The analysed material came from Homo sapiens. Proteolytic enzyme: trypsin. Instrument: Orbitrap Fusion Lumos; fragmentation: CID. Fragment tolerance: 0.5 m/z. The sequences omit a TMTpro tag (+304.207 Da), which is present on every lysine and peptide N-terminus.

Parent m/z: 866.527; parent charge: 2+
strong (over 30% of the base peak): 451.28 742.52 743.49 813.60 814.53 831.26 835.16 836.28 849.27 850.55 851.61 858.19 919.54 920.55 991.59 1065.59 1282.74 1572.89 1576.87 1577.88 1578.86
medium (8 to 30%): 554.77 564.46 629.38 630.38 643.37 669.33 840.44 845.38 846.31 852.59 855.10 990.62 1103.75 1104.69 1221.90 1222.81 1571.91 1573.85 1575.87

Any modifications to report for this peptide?
Nope.

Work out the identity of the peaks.
y1 451.28, y2 564.46, b4 629.38, b5 742.52, b6 813.60, y5 919.54, y6 990.62, y7 1103.75, y7 iso1 1104.69

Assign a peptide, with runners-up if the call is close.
{"GGPILAPEEIK": "99%"}

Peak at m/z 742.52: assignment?
m/z 742.52 = b5; the first 5 residues (GGPIL), charge 1+.

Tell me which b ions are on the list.
b4, b5 and b6.

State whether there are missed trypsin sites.
The peptide contains none.